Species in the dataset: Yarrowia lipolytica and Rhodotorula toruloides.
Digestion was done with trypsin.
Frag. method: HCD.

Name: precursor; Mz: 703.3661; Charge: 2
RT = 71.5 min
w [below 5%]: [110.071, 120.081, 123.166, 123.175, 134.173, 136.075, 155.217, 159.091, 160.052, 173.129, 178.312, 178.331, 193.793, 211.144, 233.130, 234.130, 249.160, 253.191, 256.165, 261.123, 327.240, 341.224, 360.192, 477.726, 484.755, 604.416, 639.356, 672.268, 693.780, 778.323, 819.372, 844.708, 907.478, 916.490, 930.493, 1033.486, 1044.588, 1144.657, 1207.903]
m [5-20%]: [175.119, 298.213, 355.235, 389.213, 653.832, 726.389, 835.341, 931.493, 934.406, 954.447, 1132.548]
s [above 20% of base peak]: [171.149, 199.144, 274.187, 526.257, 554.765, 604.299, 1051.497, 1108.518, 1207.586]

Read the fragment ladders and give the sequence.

The precursor at m/z 703.3661 with charge 2+ has a neutral mass of 1404.718 Da.

y series read C-terminus first; origin at water plus a proton (19.018):
y1 175.119: +156.101 = R
y2 274.187: +99.068 = V
y3 389.213: +115.026 = D
y5 639.356: +250.143 = a gap that may be H + L/I (this step gives no order)
y6 726.389: +87.033 = S
y7 954.447: +228.058 = C(+125.05)
y8 1051.497: +97.050 = P
y9 1108.518: +57.021 = G
y10 1207.586: +99.068 = V
MH+ - last y ion: 198.14 = tentatively V + V

Reading the b ions from the N-terminus, with a proton (1.007) as the start:
b2 199.144: +198.137 = tentatively V + V
b3 298.213: +99.069 = V
b4 355.235: +57.022 = G
b? 1132.548: +777.313 = a gap (residues unknown)
Remaining mass between the last b ion and MH+ - H2O: 255.17 = a gap that may be R + V (this step gives no order)

These singly charged ions give only part of the sequence: [198.137]VGPC(nem)S[250.143]DVR.

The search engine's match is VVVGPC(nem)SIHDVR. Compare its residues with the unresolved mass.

VV accounts for the 198.137 gap (calc. 198.137).
IH accounts for the 250.143 gap (calc. 250.143).
The peptide's calculated mass is 1404.718 Da.

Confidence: high, 99%
Interpreted peaks: H immonium (110.071), a2 (171.149), y1 (175.119), b2 (199.144), internal VVG (256.165), y2 (274.187), b3 (298.213), a4 (327.240), b4 (355.235), y3 (389.213), y7^2 (477.726), y8^2 (526.257), y9^2 (554.765), y10^2 (604.299), y5 (639.356), y11^2 (653.832), y6 (726.389), internal PC(nem)SIHD (778.323), y7 (954.447), y8-18 (1033.486), y8 (1051.497), y9 (1108.518), b10 (1132.548), y10 (1207.586)